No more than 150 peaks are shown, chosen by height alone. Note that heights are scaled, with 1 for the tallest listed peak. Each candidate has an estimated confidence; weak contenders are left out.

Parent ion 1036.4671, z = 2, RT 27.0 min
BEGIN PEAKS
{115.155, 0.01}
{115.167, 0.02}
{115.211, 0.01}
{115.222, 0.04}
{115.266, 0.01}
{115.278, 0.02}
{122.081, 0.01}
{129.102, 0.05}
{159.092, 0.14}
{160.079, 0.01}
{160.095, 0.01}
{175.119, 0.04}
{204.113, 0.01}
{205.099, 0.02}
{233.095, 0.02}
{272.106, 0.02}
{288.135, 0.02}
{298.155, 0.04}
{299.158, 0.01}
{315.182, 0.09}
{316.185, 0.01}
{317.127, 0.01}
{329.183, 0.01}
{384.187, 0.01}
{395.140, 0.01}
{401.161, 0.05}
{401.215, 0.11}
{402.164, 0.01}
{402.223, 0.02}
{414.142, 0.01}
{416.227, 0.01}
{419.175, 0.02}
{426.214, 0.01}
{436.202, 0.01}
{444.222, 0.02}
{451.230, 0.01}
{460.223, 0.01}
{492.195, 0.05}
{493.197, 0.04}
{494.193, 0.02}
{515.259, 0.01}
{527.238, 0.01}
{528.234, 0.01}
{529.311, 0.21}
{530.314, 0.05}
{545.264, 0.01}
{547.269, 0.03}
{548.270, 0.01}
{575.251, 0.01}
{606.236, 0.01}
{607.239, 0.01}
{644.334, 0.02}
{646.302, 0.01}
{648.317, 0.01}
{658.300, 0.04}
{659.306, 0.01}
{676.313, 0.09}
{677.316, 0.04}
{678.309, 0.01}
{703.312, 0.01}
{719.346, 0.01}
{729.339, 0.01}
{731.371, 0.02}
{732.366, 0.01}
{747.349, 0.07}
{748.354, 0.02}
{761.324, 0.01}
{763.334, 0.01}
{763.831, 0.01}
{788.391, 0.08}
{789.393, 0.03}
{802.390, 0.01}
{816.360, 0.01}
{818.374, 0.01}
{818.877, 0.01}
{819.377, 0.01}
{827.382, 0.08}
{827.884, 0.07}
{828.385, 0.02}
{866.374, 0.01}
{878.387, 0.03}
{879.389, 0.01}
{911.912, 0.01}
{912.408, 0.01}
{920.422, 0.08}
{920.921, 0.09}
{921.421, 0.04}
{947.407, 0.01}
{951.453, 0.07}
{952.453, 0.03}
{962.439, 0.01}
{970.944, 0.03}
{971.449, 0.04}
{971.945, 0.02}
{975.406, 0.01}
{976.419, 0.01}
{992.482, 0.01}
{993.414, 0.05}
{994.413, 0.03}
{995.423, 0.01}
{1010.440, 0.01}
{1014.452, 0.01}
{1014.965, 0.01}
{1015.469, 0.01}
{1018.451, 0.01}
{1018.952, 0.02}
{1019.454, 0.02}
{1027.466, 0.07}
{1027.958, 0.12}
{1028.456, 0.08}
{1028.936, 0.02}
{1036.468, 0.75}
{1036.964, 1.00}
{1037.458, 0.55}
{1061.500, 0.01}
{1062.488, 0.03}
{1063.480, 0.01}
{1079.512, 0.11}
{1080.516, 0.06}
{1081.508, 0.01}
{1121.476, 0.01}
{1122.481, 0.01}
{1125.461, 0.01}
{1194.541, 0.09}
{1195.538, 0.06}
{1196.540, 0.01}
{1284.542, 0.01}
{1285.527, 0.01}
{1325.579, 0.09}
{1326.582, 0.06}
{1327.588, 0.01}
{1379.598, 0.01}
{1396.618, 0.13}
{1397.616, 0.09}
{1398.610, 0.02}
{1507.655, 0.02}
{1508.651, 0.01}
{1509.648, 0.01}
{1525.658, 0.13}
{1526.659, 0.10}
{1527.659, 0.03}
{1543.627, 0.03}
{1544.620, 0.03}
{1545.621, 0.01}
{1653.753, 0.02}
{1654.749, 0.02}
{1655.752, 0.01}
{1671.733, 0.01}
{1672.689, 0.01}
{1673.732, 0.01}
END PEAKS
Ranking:
1. MTWKEAMDQYGSDKPER, probability 0.99
Molecular formula: C88H134N24O30S2 | Error: +2.8 ppm | Share of listed intensity explained: 89% | Bond coverage: 15 of 16 | Species: Akkermansia muciniphila | Observed mass: 2070.920 Da | Order not shown by the fragments: P15-E16
Peak labels: 175.119 y1; 401.215 y3; 529.311 y4; 644.334 y5; 731.371 y6; 788.391 y7; 951.453 y8; 1079.512 y9; 1194.541 y10; 1325.579 y11; 1396.618 y12; 1525.658 y13; 763.334 y13++; 1653.753 y14; 827.382 y14++; 920.422 y15++; 970.944 y16++; 233.095 b2; 419.175 b3; 547.269 b4; 676.313 b5; 747.349 b6; 878.387 b7; 993.414 b8; 1121.476 b9; 1284.542 b10; 1543.627 b13; 384.187 y3-NH3; 1061.500 y9-H2O; 1062.488 y9-NH3; 1379.598 y12-NH3; 1507.655 y13-H2O; 818.374 y14-H2O++; 911.912 y15-NH3++; 962.439 y16-NH3++; 401.161 b3-H2O; 658.300 b5-H2O; 729.339 b6-H2O; 975.406 b8-H2O; 205.099 a2; 648.317 a5; 1027.466 p-H2O++; 1027.958 p-NH3++; 1036.468 p++; 288.135 int. TW; 315.182 int. WK; 329.183 int. KEA; 416.227 int. TWK; 426.214 int. WKE-H2O; 444.222 int. WKE; 460.223 int. KEAM; 515.259 int. WKEA; 159.092 immonium W; 160.095 immonium W isotope; 316.185 int. WK isotope; 402.164 b3-H2O isotope; 530.314 y4 isotope; 548.270 b4 isotope; 659.306 b5-H2O isotope; 677.316 b5 isotope; 748.354 b6 isotope; 763.831 y13++ isotope; 789.393 y7 isotope; 818.877 y14-H2O++ isotope; 819.377 y14-H2O++ 2nd isotope; 827.884 y14++ isotope; 828.385 y14++ 2nd isotope; 879.389 b7 isotope; 912.408 y15-NH3++ isotope; 920.921 y15++ isotope; 921.421 y15++ 2nd isotope; 952.453 y8 isotope; 971.449 y16++ isotope; 971.945 y16++ 2nd isotope; 994.413 b8 isotope; 995.423 b8 2nd isotope; 1028.456 p-NH3++ isotope; 1036.964 p++ isotope; 1037.458 p++ 2nd isotope; 1080.516 y9 isotope; 1122.481 b9 isotope; 1195.538 y10 isotope; 1196.540 y10 2nd isotope; 1326.582 y11 isotope; 1327.588 y11 2nd isotope; 1397.616 y12 isotope; 1398.610 y12 2nd isotope; 1508.651 y13-H2O isotope; 1509.648 y13-H2O 2nd isotope; 1526.659 y13 isotope; 1527.659 y13 2nd isotope; 1544.620 b13 isotope; 1545.621 b13 2nd isotope; 1654.749 y14 isotope; 1655.752 y14 2nd isotope

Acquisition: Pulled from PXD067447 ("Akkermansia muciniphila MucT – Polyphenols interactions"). The analysed material came from Akkermansia muciniphila ATCC BAA-835. Sample conditions: strain: MucT (ATCC BAA-835); material: cells; medium: basal medium; treatment: vehicle control; time: 21 h. The digestion used trypsin. Fragmentation: HCD; instrument: Orbitrap Exploris 480.